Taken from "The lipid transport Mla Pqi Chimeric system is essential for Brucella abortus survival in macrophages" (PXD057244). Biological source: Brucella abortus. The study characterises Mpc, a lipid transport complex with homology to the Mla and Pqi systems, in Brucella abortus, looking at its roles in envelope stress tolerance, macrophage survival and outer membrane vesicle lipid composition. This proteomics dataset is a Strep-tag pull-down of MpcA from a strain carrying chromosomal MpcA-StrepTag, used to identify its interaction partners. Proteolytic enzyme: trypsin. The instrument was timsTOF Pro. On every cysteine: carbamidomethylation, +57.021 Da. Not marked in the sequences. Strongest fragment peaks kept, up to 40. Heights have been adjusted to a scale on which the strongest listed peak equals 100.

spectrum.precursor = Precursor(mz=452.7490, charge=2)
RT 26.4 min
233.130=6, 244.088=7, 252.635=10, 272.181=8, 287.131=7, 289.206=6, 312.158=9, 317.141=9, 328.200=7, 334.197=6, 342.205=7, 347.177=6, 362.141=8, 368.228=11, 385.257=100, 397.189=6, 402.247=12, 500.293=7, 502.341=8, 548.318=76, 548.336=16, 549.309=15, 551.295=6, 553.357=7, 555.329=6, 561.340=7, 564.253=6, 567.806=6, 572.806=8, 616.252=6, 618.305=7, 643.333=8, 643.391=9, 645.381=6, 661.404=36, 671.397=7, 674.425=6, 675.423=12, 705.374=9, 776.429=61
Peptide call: GADLYPIR
Confidence in the match: almost certain
Modified residues: none | Formula: C41H65N11O12 | Precursor mass error: +2.2 ppm | Matched intensity: 52% | Bonds covered: 4 of 7 | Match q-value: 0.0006 | From protein: DUF2849 domain-containing protein (BruAb1_0176, Q57FJ7) | Location: 69-76 | Residues the ladder does not order: G1-A2, P6-R8
Labelled peaks:
mz,ion
244.088,b3
368.228,y3-NH3
385.257,y3
548.318,y4
661.404,y5
776.429,y6